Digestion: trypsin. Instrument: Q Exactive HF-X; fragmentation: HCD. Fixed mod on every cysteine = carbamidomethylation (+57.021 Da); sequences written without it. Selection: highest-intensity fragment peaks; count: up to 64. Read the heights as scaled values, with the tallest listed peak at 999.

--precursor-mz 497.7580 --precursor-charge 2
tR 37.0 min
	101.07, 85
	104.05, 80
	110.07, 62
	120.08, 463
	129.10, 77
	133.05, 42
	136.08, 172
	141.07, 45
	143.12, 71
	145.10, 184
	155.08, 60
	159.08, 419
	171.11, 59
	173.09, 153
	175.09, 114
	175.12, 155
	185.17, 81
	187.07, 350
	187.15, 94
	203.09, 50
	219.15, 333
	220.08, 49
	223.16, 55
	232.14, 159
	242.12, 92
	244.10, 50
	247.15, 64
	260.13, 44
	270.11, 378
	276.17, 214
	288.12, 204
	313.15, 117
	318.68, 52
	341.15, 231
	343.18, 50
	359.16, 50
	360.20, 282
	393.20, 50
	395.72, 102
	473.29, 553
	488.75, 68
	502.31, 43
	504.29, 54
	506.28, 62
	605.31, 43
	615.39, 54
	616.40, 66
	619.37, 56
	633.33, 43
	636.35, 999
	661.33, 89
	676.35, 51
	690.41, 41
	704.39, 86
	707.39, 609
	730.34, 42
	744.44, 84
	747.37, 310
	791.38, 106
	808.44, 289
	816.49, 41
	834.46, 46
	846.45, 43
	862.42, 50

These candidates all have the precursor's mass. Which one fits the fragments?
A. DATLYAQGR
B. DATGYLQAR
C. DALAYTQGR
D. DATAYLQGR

D, namely DATAYLQGR. For the b and y ions, the match counts are 7 for A, 5 for B, 5 for C and 11 for D.

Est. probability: 99%
Identified fragments: {"y5": 636.35, "y6": 707.39, "y4": 473.29, "a2": 159.08, "b3-H2O": 270.11, "b2": 187.07, "y7": 808.44, "y3": 360.20, "b4-H2O": 341.15, "b3": 288.12, "internal-AT-CO": 145.10, "Imm-Y": 136.08, "y2": 232.14, "y1": 175.12, "internal-AT": 173.09, "y7-H2O++": 395.72, "Imm-Q": 101.07, "precursor-H2O++": 488.75, "internal-AT-H2O": 155.08, "y5++": 318.68, "b4": 359.16, "y3-NH3": 343.18, "a3": 260.13}